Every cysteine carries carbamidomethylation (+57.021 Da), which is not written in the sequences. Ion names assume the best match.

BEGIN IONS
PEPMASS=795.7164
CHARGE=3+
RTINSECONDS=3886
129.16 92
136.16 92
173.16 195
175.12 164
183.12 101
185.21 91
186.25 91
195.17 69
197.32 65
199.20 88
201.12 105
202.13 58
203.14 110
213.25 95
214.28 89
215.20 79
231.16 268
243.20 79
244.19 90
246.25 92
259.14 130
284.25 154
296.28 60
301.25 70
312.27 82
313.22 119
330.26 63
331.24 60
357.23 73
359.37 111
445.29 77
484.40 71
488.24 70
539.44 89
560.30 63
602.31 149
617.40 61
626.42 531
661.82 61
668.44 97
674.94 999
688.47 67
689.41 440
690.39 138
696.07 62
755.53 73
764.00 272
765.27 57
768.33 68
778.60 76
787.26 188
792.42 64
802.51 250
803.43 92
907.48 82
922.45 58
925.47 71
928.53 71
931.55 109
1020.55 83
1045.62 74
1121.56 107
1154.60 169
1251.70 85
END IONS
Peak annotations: 175.12 [y1], 246.25 [y2], 359.37 [y3], 488.24 [y4], 602.31 [y5], 689.41 [y6], 802.51 [y7], 931.55 [y8], 1045.62 [y9], 201.12 [b2], 925.47 [b9], 792.42 [b16++], 183.12 [b2-H2O], 296.28 [b3-H2O], 907.48 [b9-H2O], 1020.55 [b10-H2O], 1121.56 [b11-H2O], 661.82 [b14-H2O++], 173.16 [a2], 690.39 [y6 iso1], 803.43 [y7 iso1]
Top hit: EALQGHSDSLTGGSNELSNELAR 99%
Calculated mass: 2384.1204 Da
Error: +2.9 ppm
Backbone bonds with an ion: 11 of 22
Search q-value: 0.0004
Neutral mass: 2384.127 Da
Residues the ladder does not order: E1-A2, L3-S9, L10-S14

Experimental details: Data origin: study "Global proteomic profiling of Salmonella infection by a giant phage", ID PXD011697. Sample origin: Salmonella phage SPN3US. The proteins had been digested by trypsin. The instrument was Orbitrap Fusion Lumos. The fragment scans are low resolution (about ±0.5 m/z).